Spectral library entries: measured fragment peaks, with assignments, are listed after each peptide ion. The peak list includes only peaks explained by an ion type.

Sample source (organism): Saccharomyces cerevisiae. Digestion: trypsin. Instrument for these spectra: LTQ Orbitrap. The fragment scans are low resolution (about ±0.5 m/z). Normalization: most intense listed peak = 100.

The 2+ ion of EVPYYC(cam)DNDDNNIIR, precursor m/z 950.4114
629.35/2[y5]  744.50/2[y6]  836.61/100[y13²⁺]  973.45/3[y8]  1088.65/3[y9]
1231.55/1[y10-NH3]  1248.59/7[y10]  1249.64/2[y10 isotope]  1411.60/4[y11]  1412.67/2[y11 isotope]
Assignment confidence: confident

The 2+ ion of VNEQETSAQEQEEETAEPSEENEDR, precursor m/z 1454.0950
878.43/1[y7]  957.54/5[y8-H2O]  975.48/100[y8]  976.62/2[y8 isotope]  987.51/2[b9]
1086.52/8[y9-H2O]  1104.01/3[y19²⁺]  1104.62/24[y9]  1116.34/4[b10]  1175.51/8[y10]
1244.68/2[b11]  1276.56/15[y11]  1373.64/2[b12]  1405.64/4[y12]  1502.63/2[b13]
1516.71/2[y13-H2O]  1534.65/5[y13]  1613.53/2[b14-H2O]  1631.67/6[b14]  1663.74/5[y14]
1714.92/3[b15-H2O]  1732.59/4[b15]  1774.71/5[y15-NH3]  1785.70/9[b16-H2O]  1786.56/4[b16-H2O isotope]
1791.58/4[y15]  1803.68/13[b16]  1902.74/3[y16-H2O]  1914.72/24[b17-H2O]  1920.80/5[y16]
1932.66/41[b17]
Assignment confidence: confident